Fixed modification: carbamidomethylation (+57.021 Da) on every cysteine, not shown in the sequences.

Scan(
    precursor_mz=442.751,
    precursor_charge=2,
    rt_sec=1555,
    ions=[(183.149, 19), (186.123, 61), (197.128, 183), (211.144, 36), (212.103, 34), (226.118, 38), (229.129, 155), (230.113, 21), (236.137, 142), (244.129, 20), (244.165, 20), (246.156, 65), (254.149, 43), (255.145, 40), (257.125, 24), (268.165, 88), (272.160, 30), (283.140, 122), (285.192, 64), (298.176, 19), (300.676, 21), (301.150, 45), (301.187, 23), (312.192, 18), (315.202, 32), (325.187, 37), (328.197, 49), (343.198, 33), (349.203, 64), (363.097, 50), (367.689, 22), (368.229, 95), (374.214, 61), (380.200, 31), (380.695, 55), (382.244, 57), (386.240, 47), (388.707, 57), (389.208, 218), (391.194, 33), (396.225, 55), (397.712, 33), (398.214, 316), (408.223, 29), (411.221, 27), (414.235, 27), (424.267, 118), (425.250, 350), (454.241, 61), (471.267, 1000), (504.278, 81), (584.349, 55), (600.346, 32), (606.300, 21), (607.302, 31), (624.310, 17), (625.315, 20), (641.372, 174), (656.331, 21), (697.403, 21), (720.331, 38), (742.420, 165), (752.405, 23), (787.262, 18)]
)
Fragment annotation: 246.156: y2 +AR; 374.214: y4 +GA; 471.267: y5 +P; 236.137: y5++; 584.349: y6 +L; 641.372: y7 +G; 742.420: y8 +T; 244.129: b3 +AAT; 301.150: b4 +G; 414.235: b5 +L; 229.129: y2-NH3; 454.241: y5-NH3; 226.118: b3-H2O; 283.140: b4-H2O; 396.225: b5-H2O; 386.240: a5; 183.149: internal LP-CO; 211.144: internal LP; 212.103: internal ATG-H2O; 230.113: internal ATG; 254.149: internal TGL-H2O; 268.165: internal GLP; 272.160: internal TGL; 325.187: internal GLPG; 343.198: internal ATGL
Call: AATGLPGAAR
Estimated confidence: 99%
Chemical formula: C37H65N13O12; Share of listed intensity explained: 51%; Bond coverage: 6 of 9; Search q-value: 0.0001; Protein's organism: Chaetomium thermophilum; Residues the ladder does not order: G7-A8, A9-R10

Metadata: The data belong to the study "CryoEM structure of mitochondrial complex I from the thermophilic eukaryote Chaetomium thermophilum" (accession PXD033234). Sample source (organism): Thermochaetoides thermophila. Conditions of this sample: material: purified mitochondrial complex I. Protease used: trypsin. MS/MS on Orbitrap Fusion Lumos, fragmentation by HCD.